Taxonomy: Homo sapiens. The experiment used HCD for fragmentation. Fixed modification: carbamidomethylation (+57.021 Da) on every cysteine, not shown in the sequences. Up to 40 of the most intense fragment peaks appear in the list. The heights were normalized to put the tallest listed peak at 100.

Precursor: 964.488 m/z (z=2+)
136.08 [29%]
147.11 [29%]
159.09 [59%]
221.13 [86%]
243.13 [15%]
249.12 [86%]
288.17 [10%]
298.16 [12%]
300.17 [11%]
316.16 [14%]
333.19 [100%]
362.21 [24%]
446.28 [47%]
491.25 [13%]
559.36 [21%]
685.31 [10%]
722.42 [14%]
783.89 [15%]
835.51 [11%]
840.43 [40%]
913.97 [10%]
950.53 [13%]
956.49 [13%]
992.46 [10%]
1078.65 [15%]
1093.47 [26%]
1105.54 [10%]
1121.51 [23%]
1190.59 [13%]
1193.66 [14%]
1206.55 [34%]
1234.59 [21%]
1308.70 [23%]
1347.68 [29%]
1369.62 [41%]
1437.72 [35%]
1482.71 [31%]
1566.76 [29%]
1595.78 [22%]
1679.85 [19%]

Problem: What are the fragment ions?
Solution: 147.11 -> y1 | 333.19 -> y2 | 446.28 -> y3 | 559.36 -> y4 | 722.42 -> y5 | 835.51 -> y6 | 950.53 -> y7 | 1193.66 -> y9 | 1308.70 -> y10 | 1437.72 -> y11 | 1566.76 -> y12 | 783.89 -> y12++ | 1679.85 -> y13 | 840.43 -> y13++ | 913.97 -> y14++ | 249.12 -> b2 | 362.21 -> b3 | 491.25 -> b4 | 1093.47 -> b9 | 1206.55 -> b10 | 1369.62 -> b11 | 685.31 -> b11++ | 1482.71 -> b12 | 1595.78 -> b13 | 316.16 -> y2-NH3 | 221.13 -> a2 | 243.13 -> int. LE | 300.17 -> int. LW | 136.08 -> imm(Y) | 159.09 -> imm(W)

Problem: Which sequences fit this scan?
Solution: TFLEEDDKDLYILWK
Confidence: secure, 99%